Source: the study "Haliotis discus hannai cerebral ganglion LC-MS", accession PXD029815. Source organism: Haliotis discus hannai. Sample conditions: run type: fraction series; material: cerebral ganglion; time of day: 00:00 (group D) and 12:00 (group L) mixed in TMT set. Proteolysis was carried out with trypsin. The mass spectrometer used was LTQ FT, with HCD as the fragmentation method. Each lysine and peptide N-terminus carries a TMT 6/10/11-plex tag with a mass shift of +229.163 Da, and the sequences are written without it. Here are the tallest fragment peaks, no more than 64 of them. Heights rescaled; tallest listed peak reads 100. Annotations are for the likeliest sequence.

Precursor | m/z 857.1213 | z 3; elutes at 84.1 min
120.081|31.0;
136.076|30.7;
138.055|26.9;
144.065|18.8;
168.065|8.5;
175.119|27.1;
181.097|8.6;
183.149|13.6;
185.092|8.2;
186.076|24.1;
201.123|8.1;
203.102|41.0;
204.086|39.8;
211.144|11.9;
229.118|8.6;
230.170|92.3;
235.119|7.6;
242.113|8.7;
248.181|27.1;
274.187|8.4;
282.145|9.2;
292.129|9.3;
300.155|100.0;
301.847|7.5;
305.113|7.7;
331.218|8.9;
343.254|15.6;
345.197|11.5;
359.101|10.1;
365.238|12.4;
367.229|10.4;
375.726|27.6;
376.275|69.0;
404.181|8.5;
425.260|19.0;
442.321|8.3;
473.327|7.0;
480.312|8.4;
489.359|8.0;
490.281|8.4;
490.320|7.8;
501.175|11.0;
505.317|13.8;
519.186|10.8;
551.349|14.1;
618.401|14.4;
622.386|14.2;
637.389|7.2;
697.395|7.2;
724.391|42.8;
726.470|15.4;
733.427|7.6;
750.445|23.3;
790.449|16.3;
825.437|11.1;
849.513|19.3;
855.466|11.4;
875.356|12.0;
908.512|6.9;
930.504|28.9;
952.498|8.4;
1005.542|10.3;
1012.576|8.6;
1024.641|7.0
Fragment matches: 136.076 -> imm. Y, 175.119 -> y1+, 230.170 -> intact tag, 345.197 -> b1+, 490.281 -> y4+, 724.391 -> y6+, 908.512 -> y8+
Proposed peptide: DGVTHTVPIYEGYALPHAIMR (confidence 45%)
Observed mass: 2568.342 Da